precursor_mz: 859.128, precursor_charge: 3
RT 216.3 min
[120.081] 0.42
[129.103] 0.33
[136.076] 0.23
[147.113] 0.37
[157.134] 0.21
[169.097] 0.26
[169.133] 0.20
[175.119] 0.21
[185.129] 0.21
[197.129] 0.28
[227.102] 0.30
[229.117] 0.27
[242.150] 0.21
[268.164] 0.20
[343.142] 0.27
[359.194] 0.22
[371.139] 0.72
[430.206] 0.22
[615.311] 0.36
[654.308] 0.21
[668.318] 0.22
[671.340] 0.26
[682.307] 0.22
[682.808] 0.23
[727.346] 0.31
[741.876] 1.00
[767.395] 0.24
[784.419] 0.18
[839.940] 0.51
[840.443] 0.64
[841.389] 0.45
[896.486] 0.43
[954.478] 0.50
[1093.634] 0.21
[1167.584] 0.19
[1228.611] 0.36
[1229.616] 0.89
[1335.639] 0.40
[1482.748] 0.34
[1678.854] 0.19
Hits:
* LAGNSEVILPVPAFNVINGGSHAGNK [0.90]
Chemical formula: C114H183N33O35; Calculated monoisotopic mass: 2574.3554 Da; Explained intensity: 66%; Bond coverage: 11 of 25; Species: Homo sapiens; Neutral mass: 2574.362 Da; Stretches of unproven order: L1-A2, N4-V7, P10-V11, P12-F14, N15-V16, G19-N25
Peaks accounted for:
- 147.113: y1
- 727.346: y8
- 841.389: y9
- 954.478: y10
- 1167.584: y12
- 1482.748: y15
- 741.876: y15^2+
- 1678.854: y17
- 839.940: y17^2+
- 896.486: y18^2+
- 185.129: b2
- 242.150: b3
- 671.340: b7
- 784.419: b8
- 1093.634: b11
- 129.103: y1-H2O
- 654.308: b7-NH3
- 767.395: b8-NH3
- 157.134: a2
- 169.097: PA internal
- 169.133: PV-CO internal
- 197.129: PV internal
- 229.117: EV internal
- 268.164: VPA internal
- 430.206: PAFN internal
- 120.081: immonium F
- 840.443: y17^2+ iso1

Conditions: The analysed material came from Homo sapiens. Sample conditions: material: cell line; strain: A2780. Dissociation method: HCD.